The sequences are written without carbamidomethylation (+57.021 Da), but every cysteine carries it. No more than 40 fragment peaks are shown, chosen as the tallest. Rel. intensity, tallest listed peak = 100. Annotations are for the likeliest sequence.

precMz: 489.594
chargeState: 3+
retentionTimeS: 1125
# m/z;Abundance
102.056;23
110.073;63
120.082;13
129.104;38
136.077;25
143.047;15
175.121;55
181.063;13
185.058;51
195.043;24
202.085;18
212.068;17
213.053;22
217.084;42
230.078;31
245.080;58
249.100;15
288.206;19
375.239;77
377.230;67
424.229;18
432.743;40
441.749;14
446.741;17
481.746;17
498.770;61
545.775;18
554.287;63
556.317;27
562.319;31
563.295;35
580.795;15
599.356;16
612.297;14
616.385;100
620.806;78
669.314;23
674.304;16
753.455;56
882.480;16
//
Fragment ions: 556.317 is y5+, 562.319 is y11++, 245.080 is b2+, 129.104 is y1-H2O+, 217.084 is a2+, 102.056 is imm. E
ID: DEVPDGAVKPPTNK (55%)
Observed mass: 1465.760 Da

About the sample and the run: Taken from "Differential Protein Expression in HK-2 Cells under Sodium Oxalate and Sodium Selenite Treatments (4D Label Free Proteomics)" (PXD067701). The sample was sourced from Homo sapiens. Conditions of this sample: strain: HK-2; material: cells. Protein cleavage by trypsin. The mass spectrometer used was Q Exactive, with HCD as the fragmentation method.